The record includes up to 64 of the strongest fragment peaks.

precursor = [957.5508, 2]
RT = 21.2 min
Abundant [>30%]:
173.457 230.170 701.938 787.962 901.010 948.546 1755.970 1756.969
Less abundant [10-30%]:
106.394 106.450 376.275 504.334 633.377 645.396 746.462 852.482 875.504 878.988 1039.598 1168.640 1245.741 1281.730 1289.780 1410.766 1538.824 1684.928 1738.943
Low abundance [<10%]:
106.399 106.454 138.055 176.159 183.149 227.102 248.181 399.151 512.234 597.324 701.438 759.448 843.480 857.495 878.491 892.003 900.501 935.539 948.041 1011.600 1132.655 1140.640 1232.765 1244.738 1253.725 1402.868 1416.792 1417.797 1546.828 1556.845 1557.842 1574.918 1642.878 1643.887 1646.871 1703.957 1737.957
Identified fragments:
- 376.28: y1 +K[TMT6plex]
- 504.33: y2 +Q
- 633.38: y3 +E
- 746.46: y4 +I
- 875.50: y5 +E
- 1232.77: y6 +K[TMT6plex]
- 1289.78: y7 +G
- 645.40: y7^2+
- 1402.87: y8 +L
- 701.94: y8^2+
- 759.45: y9^2+ +D
- 1574.92: y10 +G
- 787.96: y10^2+
- 1703.96: y11 +E
- 852.48: y11^2+
- 901.01: y12^2+ +P
- 512.23: b5
- 1039.60: b8 +LGK[TMT6plex]
- 1168.64: b9 +E
- 1281.73: b10 +I
- 1410.77: b11 +E
- 1538.82: b12 +Q
- 857.50: y5-18
- 843.48: y11-18^2+
- 892.00: y12-18^2+
- 183.15: a2
- 1011.60: a8
- 1140.64: a9
- 1253.73: a10
- 948.55: p-18^2+
- 227.10: internal PE
- 399.15: internal PEGD
- 230.17: cleaved tag
Matches: {"LPEGDLGK[TMT6plex]EIEQK[TMT6plex]": "near certain, 99%"}
Mods: a TMT 6/10/11-plex tag on K8 and a TMT 6/10/11-plex tag on K13 | Calculated monoisotopic mass: 1913.0875 Da | Error: -0.3 ppm | Share of listed intensity explained: 65% | Cleavages seen: 12 of 12

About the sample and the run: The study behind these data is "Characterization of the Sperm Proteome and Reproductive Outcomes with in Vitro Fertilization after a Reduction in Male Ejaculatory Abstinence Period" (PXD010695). Organism of origin: Homo sapiens. Digestion: trypsin. How were the spectra acquired? On Orbitrap Fusion, using HCD.